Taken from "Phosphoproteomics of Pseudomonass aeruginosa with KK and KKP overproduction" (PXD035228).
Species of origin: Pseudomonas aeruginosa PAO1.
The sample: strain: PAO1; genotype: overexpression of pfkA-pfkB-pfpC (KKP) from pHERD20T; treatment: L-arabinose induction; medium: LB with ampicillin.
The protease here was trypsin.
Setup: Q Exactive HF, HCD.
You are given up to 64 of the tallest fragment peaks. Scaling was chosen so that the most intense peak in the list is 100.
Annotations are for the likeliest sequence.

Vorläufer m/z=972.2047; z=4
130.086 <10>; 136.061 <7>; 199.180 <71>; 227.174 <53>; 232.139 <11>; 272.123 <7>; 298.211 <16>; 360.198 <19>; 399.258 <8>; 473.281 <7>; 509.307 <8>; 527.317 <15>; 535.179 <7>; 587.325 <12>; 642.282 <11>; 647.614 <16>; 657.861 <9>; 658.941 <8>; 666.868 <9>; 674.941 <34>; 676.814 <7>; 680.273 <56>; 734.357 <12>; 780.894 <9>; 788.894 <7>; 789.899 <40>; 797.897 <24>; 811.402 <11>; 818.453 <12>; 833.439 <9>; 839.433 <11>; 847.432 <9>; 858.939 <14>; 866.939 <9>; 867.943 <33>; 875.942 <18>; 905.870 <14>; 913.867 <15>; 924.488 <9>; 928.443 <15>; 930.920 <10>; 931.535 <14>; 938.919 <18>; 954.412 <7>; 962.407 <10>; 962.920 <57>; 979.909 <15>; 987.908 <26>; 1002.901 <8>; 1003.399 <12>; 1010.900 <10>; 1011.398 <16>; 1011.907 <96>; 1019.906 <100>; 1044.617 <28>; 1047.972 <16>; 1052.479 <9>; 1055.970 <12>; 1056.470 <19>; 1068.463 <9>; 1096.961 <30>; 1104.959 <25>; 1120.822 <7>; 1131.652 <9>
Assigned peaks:
y2 +GR: 232.14
y4 +GA: 360.20
y5 +L: 473.28
y6 +N: 587.33
y7 +M[Oxidation]: 734.36
y9 +GH: 928.44
y17^2: 905.87
y19^2 +PD: 1011.91
y19^3: 674.94
y20^2 +L: 1068.46
y21^2 +G: 1096.96
b2 +LL: 227.17
b3 +A: 298.21
b4 +T: 399.26
b5 +Q: 527.32
b8 +PHG: 818.45
b9 +L: 931.54
b10 +I: 1044.62
b11 +S: 1131.65
b14^2 +GSG: 666.87
b16^2 +M[Oxidation]D: 797.90
b17^2 +V: 847.43
b18^2 +G: 875.94
y19-H3PO4^2: 962.92
y19-CH4SO^2: 979.91
y19-H2O^2: 1002.90
y19-NH3^2: 1003.40
y21-H3PO4^2: 1047.97
b5-H2O: 509.31
b14-H2O^2: 657.86
b16-H2O^2: 788.89
b18-H2O^2: 866.94
a2: 199.18
internal-DVG: 272.12
Leading candidate: LLATQPHGLISGSGM[Oxidation]DVGLPDGQMGNS[Phospho]EVGHM[Oxidation]NLGAGR 0.85; else LLATQPHGLISGSGMDVGLPDGQM[Oxidation]GNS[Phospho]EVGHM[Oxidation]NLGAGR 0.15
Too few site-determining ions to place the modification firmly.
Modifications: oxidation on M15, phosphorylation on S27 and oxidation on M32 | Theoretical neutral mass: 3884.7645 Da | Source protein: 2,3-bisphosphoglycerate-independent phosphoglycerate mutase (gpmI, Q9HU53) | Protein positions: 38-75 | Protein's organism: Pseudomonas aeruginosa